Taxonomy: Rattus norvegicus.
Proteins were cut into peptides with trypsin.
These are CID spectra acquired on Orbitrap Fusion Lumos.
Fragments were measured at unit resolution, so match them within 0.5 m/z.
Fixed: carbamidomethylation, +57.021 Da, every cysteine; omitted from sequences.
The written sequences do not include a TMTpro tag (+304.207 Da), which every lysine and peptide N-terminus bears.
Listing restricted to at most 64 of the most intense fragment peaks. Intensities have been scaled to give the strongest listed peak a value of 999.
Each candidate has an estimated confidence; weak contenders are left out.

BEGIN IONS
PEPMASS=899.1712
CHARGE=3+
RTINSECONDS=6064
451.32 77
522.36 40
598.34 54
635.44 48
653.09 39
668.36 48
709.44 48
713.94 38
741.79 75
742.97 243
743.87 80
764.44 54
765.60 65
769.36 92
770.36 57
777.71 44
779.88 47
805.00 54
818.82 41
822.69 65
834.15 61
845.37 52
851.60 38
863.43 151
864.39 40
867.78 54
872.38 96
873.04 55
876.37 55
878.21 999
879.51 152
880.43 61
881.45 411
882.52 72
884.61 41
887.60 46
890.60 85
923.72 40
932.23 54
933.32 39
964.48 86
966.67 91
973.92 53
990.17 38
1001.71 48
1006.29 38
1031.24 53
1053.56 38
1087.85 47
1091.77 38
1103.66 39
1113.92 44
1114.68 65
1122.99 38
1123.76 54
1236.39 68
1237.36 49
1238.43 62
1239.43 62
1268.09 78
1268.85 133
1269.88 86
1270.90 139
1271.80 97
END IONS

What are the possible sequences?
WYDLM[+15.9949]IQNKDELAK (very strong, 99%)

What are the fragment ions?
y1 451.32, y2 522.36, y3 635.44, y4 764.44, b3 769.36, b3 isotope 770.36, y9(2+) 834.15, y5 879.51, y5 isotope 880.43, y11(2+) 964.48, b10(2+) 966.67

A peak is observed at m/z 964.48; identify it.
m/z 964.48: y11(2+), the last 11 residues (LMIQNKDELAK), charge 2+.